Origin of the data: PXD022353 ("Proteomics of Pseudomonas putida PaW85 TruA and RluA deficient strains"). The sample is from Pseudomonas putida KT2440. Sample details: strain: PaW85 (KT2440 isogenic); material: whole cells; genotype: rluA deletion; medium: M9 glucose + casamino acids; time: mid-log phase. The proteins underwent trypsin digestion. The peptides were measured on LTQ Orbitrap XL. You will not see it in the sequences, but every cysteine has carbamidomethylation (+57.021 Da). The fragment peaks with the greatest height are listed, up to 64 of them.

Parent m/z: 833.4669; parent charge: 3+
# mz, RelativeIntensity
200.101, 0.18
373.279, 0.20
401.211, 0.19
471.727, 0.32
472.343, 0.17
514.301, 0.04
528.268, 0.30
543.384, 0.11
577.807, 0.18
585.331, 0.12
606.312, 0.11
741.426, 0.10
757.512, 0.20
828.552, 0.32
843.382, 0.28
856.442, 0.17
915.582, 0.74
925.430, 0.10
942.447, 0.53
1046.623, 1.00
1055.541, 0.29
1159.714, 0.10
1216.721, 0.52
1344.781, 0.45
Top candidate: AQNESVDVVLVGAGIMSATLAVLLK
How sure: very high, 99%
Modifications: none; Elemental formula: C110H192N28O35S; Calculated mass: 2497.3826 Da; Share of listed intensity explained: 77%; Backbone bonds with an ion: 14 of 24; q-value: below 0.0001; Protein match: Probable malate:quinone oxidoreductase 1 (mqo1, Q88PU7); Observed mass: 2497.379 Da
Identified fragments: 1046.623: y10; 915.582: y9; 942.447: b9; 1216.721: y12; 1344.781: y14; 828.552: y8; 1055.541: b10; 843.382: b8; 757.512: y7; 373.279: y3; 200.101: b2; 472.343: y4; 543.384: y5; 1159.714: y11; 925.430: b9-17